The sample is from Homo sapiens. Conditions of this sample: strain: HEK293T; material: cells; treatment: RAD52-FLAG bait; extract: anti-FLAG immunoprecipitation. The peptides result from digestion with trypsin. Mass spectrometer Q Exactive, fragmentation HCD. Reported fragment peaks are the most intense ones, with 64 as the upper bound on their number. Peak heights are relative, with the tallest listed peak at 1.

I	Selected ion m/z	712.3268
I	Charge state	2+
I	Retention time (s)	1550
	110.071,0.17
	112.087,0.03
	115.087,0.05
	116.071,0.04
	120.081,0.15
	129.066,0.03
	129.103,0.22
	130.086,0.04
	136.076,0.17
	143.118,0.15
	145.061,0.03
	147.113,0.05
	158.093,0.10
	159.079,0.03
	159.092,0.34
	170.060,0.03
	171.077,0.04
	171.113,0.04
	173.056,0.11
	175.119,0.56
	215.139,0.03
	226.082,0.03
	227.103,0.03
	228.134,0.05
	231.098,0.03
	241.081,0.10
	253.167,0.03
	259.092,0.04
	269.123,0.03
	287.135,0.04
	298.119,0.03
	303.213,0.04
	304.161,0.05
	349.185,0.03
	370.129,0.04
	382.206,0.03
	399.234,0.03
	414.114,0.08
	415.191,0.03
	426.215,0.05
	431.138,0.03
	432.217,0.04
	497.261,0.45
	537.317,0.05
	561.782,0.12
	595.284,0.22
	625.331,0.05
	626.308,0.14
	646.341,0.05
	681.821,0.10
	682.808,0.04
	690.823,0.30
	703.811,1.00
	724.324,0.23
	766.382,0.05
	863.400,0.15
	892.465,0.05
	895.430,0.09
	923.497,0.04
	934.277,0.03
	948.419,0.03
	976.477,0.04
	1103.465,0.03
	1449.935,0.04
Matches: {"(carb)-EEELREYQER": 0.90}
Mods: carbamylation on the N-terminus
Precursor error: +1.1 ppm
Intensity explained: 58%
Backbone bonds with an ion: 8 of 9
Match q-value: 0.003
Fragment ions: 703.811 parent-NH3++, 175.119 y1, 497.261 y7++, 724.324 y5, 595.284 y4, 136.076 imm(Y), 863.400 y6-NH3, 626.308 y9++, 561.782 y8++, 173.056 b1, 158.093 y1-NH3, 241.081 int. EE-H2O, 304.161 y2, 976.477 y7-NH3, 432.217 y3, 259.092 int. EE, 287.135 y2-NH3, 145.061 a1, 431.138 b3, 1103.465 b8-NH3, 112.087 imm(R-NH3), 415.191 b6++, 399.234 int. ELR, 231.098 int. EE-CO